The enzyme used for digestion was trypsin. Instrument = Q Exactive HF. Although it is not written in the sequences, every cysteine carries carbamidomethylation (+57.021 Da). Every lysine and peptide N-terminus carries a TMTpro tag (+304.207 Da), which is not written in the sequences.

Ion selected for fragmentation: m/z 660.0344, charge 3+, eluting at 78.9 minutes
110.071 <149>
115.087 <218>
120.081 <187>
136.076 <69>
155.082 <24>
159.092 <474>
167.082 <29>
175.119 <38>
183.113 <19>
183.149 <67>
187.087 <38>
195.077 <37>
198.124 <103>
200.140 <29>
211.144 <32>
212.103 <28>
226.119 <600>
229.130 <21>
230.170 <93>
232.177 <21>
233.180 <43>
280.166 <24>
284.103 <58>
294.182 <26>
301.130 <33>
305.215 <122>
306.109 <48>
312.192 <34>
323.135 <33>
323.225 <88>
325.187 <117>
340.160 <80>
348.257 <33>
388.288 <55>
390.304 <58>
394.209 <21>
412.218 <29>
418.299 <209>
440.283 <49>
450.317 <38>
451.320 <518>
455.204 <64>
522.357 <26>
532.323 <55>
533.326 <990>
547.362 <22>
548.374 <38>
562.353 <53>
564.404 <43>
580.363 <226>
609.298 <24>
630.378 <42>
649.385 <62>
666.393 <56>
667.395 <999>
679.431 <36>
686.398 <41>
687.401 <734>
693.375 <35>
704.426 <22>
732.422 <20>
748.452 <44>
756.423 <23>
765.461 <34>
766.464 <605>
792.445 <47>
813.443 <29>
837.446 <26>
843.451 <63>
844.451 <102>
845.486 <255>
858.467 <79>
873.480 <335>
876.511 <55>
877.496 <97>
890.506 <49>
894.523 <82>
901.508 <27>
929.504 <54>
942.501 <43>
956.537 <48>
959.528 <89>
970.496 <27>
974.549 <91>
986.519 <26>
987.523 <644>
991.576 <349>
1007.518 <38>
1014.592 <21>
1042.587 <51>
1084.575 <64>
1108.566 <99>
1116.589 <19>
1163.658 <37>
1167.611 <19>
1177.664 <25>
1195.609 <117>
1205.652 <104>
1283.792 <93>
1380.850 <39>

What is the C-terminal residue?
Lysine [K].

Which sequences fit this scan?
{"LDPGWNPQVSEK": 0.99}

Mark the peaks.
y3 667.395
b2 533.326
b4 687.401
b6 987.523
y4 766.464
internal-PQ 226.119
y1 451.320
W immonium 159.092
y6 991.576
b5 873.480
a5 845.486
y2 580.363
b1 418.299
cleaved tag 305.215
internal-PQV 325.187
b8-NH3 1195.609
internal-PQ-CO 198.124
y5-NH3 877.496
y6-NH3 974.549
a6 959.528
y5 894.523
internal-NPQ 340.160
internal-PGWN 455.204
b7 1084.575
y3-H2O 649.385
a1 390.304
y5-H2O 876.511
y2-H2O 562.353
y4-H2O 748.452
b3 630.378
internal-WN 301.130
internal-PQVS 412.218
internal-NP 212.103
b6-NH3 970.496
internal-PG 155.082

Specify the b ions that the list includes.
b1, b2, b3, b4, b5, b6 and b7.

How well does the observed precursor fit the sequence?
Error -0.2 ppm vs. calculated m/z 660.0345.

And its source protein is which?
Acyl-CoA-binding domain-containing protein 6 (Acbd6, Q5RJK8), residues 121 to 132.